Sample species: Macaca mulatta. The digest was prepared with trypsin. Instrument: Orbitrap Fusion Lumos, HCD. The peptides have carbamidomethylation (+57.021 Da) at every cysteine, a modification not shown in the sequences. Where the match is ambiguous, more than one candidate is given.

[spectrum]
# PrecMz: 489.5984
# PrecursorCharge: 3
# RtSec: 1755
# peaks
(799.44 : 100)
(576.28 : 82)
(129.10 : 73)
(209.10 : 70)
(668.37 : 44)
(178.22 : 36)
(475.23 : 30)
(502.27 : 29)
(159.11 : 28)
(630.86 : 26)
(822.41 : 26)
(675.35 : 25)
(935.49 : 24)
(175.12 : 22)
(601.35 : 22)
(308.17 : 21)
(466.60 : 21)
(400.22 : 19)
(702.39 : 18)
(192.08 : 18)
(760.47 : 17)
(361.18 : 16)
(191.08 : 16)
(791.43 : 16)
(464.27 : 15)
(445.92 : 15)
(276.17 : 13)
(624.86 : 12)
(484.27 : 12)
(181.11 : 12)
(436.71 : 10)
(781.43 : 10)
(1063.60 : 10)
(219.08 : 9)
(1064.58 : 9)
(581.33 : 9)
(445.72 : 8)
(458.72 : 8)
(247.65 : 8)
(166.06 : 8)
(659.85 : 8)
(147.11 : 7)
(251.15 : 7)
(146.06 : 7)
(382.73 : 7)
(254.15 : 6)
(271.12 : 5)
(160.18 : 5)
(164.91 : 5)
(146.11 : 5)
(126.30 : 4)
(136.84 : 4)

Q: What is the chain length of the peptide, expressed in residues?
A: Residue count: 13.

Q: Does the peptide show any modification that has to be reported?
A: None.

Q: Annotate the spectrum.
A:
ion	m/z
y1	175.12
a2	191.08
b2	219.08
y3	361.18
y12+++	445.92
y4	475.23
y5	576.28
y11++	624.86
y12-NH3++	659.85
y12++	668.37
y6	675.35
y7	822.41
y8	935.49
y9	1063.60

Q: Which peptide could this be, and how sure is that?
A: MSGKKLFVTNGER - 0.99
Probably co-isolated: AHVSFKPTVAQQR (3+), giving b2 209.10, b3 308.17, y4 502.27, y5 601.35, y6 702.39, y7 799.44